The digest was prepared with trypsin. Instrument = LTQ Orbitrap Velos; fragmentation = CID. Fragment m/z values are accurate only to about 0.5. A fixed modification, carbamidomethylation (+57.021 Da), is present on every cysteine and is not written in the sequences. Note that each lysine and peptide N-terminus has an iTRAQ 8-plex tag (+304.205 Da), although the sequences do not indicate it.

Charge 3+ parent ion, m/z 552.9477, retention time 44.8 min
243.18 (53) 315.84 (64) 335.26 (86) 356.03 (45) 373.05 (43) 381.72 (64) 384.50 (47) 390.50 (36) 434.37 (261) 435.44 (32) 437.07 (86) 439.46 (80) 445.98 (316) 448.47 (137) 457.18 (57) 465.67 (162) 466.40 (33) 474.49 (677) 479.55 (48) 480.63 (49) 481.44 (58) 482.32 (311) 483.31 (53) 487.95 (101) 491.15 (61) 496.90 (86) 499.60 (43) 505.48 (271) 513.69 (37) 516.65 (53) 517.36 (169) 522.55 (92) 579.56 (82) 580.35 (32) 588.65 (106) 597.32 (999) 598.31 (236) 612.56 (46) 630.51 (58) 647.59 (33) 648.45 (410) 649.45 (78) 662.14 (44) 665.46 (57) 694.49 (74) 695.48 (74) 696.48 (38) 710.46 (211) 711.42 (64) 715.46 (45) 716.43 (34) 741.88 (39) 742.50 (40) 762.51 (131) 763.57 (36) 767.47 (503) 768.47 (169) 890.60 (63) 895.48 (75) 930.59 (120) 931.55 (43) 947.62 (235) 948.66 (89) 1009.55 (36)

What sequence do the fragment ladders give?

For the precursor at m/z 552.9477 in charge state 3+, the neutral mass is 1655.821 Da.

y series | from C-terminus | start H2O + H+ (19.018):
y2 335.26: +316.24 = a mass that would fit C(+57.02) + R
y3 482.32: +147.06 = F
y4 597.32: +115.00 = D
y5 710.46: +113.14 = L/I
y6 767.47: +57.01 = G
y7 895.48: +128.01 = Q
y8 1009.55: +114.07 = N
Last y ion to MH+: 647.28 = residues left unassigned

b series | from N-terminus | start H+ (1.007):
b1 434.37: +433.36 = E with the terminal +304.21
b3 648.45: +214.08 = a mass that would fit D + V, or L/I + T
b4 762.51: +114.06 = N
b5 890.60: +128.09 = Q
b6 947.62: +57.02 = G

What the steps support is E[gap 214.08]NQGLDF[gap 316.24]; they leave the rest open. L = Leu or Ile.

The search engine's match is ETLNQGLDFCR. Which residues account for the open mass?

TL accounts for the 214.08 gap (calc. 214.132).
C(+57.02)R accounts for the 316.24 gap (calc. 316.132).
Peptide mass: 1655.824 Da (calculated).

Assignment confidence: 0.99
Fragment matches:
335.26: y(2)
384.50: y(6)++
434.37: b(1)
435.44: b(1) 13C
437.07: b(5)-H2O++
445.98: b(5)++
448.47: y(7)++
474.49: b(6)++
482.32: y(3)
483.31: y(3) 13C
505.48: y(8)++
517.36: b(2)-H2O
579.56: b(8)-H2O++
588.65: b(8)++
597.32: y(4)
598.31: y(4) 13C
612.56: y(10)++
630.51: b(3)-H2O
648.45: b(3)
649.45: b(3) 13C
662.14: b(9)++
710.46: y(5)
711.42: y(5) 13C
762.51: b(4)
763.57: b(4) 13C
767.47: y(6)
768.47: y(6) 13C
890.60: b(5)
895.48: y(7)
930.59: b(6)-NH3
931.55: b(6)-NH3 13C
947.62: b(6)
948.66: b(6) 13C
1009.55: y(8)